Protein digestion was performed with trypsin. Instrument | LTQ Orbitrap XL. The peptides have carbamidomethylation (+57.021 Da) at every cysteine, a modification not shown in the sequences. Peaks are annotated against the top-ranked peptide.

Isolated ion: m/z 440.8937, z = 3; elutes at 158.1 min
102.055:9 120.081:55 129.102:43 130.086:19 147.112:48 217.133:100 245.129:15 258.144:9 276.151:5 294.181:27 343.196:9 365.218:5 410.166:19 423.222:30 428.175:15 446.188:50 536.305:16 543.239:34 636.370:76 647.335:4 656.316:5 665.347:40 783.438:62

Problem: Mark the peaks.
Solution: 102.055 E immonium, 120.081 F immonium, 129.102 y1-H2O, 130.086 y1-NH3, 147.112 y1, 258.144 y2-H2O, 276.151 y2, 423.222 y3, 428.175 b4-H2O, 446.188 b4, 536.305 y4, 543.239 b5, 647.335 y5-H2O, 656.316 b6, 665.347 y5

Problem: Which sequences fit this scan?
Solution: KN[Deamidated]SDPLEIFEK - probable

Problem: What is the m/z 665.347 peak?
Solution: The signal at m/z 665.347 is annotated y5: the last 5 residues (EIFEK), charge 1+.